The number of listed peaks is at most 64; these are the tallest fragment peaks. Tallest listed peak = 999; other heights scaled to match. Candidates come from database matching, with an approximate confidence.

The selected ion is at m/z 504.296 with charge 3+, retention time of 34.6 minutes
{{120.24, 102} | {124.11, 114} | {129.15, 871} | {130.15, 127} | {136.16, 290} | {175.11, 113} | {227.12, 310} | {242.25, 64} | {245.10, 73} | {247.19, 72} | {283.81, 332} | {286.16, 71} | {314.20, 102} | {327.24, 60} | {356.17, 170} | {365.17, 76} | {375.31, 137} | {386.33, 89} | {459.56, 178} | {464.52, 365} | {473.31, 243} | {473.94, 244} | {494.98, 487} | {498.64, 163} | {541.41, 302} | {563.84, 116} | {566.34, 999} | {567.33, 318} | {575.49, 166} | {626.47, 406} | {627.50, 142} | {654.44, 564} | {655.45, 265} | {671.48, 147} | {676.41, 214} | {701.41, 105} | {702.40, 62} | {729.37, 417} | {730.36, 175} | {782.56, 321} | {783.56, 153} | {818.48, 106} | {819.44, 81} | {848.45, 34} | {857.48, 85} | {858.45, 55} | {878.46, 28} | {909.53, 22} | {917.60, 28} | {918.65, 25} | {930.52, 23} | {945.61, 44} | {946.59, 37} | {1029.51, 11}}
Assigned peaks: none made
Best candidate: unknown
Measured neutral mass: 1509.866 Da

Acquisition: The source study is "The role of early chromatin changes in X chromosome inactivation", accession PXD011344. Sample from Mus musculus. Sample conditions: strain: TX1072 female embryonic stem cell line or derived clone; material: embryonic stem cell nuclear extract; extract: anti-FLAG immunoprecipitation, on-bead digest. Digestion of the proteins employed trypsin. MS2 spectra: HCD, acquired on Orbitrap Fusion. Low-resolution MS/MS; allow 0.5 m/z on fragment masses.